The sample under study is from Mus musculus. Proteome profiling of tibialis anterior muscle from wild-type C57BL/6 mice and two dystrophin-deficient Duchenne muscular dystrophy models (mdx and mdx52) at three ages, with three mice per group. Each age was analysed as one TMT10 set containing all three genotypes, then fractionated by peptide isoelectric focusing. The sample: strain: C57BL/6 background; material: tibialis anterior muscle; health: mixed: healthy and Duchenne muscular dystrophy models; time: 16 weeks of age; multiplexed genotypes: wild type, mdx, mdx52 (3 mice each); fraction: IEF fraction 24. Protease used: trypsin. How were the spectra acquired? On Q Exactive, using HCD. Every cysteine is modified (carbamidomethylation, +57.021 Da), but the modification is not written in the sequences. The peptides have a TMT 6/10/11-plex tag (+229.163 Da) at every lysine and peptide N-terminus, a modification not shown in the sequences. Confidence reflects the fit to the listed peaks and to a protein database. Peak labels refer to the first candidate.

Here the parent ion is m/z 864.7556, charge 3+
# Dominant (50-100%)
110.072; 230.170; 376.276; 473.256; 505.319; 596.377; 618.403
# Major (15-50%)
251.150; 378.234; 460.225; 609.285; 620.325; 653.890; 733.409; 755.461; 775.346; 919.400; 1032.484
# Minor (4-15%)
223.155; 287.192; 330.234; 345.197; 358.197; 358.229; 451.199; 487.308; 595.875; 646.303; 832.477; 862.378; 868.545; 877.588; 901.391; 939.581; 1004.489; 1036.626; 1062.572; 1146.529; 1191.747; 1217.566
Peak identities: 376.28 is y1 | 505.32 is y2 | 618.40 is y3 | 755.46 is y4 | 378.23 is y4(2+) | 868.55 is y5 | 939.58 is y6 | 345.20 is b1 | 460.23 is b2 | 646.30 is b3 | 775.35 is b4 | 862.38 is b5 | 919.40 is b6 | 1032.48 is b7 | 1146.53 is b8 | 1217.57 is b9 | 487.31 is y2-18 | 901.39 is b6-18 | 1004.49 is a7 | 223.16 is LH-28 internal | 251.15 is LH internal | 110.07 is imm(H) | 230.17 is whole tag
Suggested sequence: DDWESGLNAM[Oxidation]ECALHLEK, near certain, 99%
Modifications: oxidation on M10; Calculated monoisotopic mass: 2591.2402 Da; Intensity explained: 66%; Cleavages seen: 15 of 17; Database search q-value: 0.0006; Organism: Mus musculus; Stretches of unproven order: M10-C12